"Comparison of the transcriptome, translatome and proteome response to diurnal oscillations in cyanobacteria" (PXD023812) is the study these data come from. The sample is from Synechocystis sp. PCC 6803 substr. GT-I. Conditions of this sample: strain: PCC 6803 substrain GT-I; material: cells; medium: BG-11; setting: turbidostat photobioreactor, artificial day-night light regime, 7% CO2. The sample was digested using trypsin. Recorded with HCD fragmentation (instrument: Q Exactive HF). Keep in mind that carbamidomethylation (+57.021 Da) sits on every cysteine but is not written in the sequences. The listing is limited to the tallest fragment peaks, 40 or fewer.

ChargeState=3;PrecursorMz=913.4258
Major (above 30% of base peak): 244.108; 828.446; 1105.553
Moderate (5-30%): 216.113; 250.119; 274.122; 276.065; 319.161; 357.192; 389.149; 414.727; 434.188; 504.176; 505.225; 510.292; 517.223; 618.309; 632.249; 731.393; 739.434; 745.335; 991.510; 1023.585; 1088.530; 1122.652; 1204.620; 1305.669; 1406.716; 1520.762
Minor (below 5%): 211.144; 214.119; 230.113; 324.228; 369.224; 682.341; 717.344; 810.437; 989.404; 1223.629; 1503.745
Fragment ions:
y3 +GDK: 319.16
y4 +D: 434.19
y5 +A: 505.23
y6 +L: 618.31
y7 +I: 731.39
y8 +P: 828.45
y8(2+): 414.73
y9 +Y: 991.51
y10 +N: 1105.55
y11 +V: 1204.62
y12 +T: 1305.67
y13 +T: 1406.72
y14 +N: 1520.76
b2 +GW: 244.11
b3 +I: 357.19
b4 +C: 517.22
b5 +D: 632.25
b6 +I: 745.34
b8 +DE: 989.40
y8-18: 810.44
y10-17: 1088.53
y14-17: 1503.75
a2: 216.11
a6: 717.34
PI internal: 211.14
VN internal: 214.12
TQ internal: 230.11
IC internal: 274.12
CD internal: 276.07
PIL internal: 324.23
ICD internal: 389.15
CDID internal: 504.18
PILAD internal: 510.29
Top hit: GWICDIDETQNTTVNYPILADGDK (99%)
PTMs: only the fixed ones | Calculated mass: 2737.2541 Da | Matched intensity: 91% | Cleavages seen: 18 of 23 | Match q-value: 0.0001 | Source protein: Rehydrin (slr1198, P73348) | Protein positions: 79-102 | Taxon: Synechocystis sp. | Observed mass: 2737.256 Da